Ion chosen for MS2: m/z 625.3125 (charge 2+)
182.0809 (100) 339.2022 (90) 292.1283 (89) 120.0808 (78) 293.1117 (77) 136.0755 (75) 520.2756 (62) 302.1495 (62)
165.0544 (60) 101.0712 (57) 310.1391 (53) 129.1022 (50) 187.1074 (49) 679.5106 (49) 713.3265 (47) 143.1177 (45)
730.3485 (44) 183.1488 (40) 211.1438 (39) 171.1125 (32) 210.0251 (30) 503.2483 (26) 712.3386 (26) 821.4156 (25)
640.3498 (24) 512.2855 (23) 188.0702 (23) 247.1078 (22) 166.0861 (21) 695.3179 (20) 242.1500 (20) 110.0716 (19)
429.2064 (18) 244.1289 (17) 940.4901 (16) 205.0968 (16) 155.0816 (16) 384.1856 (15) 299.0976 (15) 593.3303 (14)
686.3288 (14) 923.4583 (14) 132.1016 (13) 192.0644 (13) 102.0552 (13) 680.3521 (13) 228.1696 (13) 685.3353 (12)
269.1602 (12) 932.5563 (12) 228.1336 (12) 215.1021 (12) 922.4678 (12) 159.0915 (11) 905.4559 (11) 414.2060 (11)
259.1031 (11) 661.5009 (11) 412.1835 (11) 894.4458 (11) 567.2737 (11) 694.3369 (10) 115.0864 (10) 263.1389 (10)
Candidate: GLGNSPGFPLQY 99%
Chemical formula: C58H84N14O17; Calculated monoisotopic mass: 1248.6139 Da; Taxon: Homo sapiens; Neutral mass: 1248.610 Da; Order not fixed by the main ion series: G1-L2, N4-S5, P6-F8, P9-L10
Fragment matches: 101.0712 [immonium Q] | 120.0808 [immonium F] | 136.0755 [immonium Y] | 143.1177 [a2] | 155.0816 [internal PG] | 171.1125 [b2] | 182.0809 [y1] | 183.1488 [internal PL-CO] | 205.0968 [internal GF] | 211.1438 [internal PL] | 228.1336 [b3] | 242.1500 [internal LQ] | 259.1031 [internal GNS] | 292.1283 [y2-H2O] | 293.1117 [y2-NH3] | 302.1495 [internal PGF] | 310.1391 [y2] | 339.2022 [internal PLQ] | 412.1835 [b5-NH3] | 429.2064 [b5] | 503.2483 [y4-NH3] | 512.2855 [internal PGFPL] | 520.2756 [y4] | 712.3386 [b8-H2O] | 713.3265 [b8-NH3] | 730.3485 [b8] | 821.4156 [y7] | 922.4678 [b10-H2O] | 923.4583 [b10-NH3] | 940.4901 [b10]

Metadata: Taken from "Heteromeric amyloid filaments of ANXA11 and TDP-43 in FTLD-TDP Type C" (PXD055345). The sample was obtained from Homo sapiens. The proteins had been digested by chymotrypsin. For these measurements the instrument was Q Exactive Plus and fragmentation was done by HCD.